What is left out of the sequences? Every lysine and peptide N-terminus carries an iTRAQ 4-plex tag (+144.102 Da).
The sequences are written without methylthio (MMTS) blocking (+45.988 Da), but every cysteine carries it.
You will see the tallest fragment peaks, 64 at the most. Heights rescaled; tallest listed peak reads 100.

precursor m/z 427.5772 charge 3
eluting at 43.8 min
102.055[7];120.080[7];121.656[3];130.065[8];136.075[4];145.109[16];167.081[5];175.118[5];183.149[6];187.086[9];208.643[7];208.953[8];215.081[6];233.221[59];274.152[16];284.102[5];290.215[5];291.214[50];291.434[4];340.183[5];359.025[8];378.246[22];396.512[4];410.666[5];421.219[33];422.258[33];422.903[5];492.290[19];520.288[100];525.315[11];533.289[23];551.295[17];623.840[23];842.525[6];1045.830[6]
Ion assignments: 291.214 [y1 +K], 422.258 [y2 +M], 551.295 [y3 +E], 274.152 [b1 +E], 421.219 [b2 +F], 520.288 [b3 +V], 533.289 [y3-18], 492.290 [a3], 340.183 [PLE internal], 102.055 [imm(E)], 120.080 [imm(F)], 145.109 [tag ion]
Match: EFVPLEMK (99%)
Mods: only the fixed ones
Precursor mass error: +0.6 ppm
Bonds covered: 6 of 7
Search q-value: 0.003
Observed mass: 1279.710 Da
Residues the ladder does not order: P4-L5

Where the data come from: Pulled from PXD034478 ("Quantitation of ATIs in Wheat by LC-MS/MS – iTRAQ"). Organisms in this study: Triticum aestivum and Triticum turgidum subsp. durum. Recorded for this sample: material: wholemeal flour (grain); extract: total extractable protein (50% 1-propanol, Tris-HCl, DTT), tryptic peptides; itraq mix: control cultivar (114, 116) and ATI-silenced line (115, 117). Cleaved with trypsin. The measurements were made on Q Exactive HF.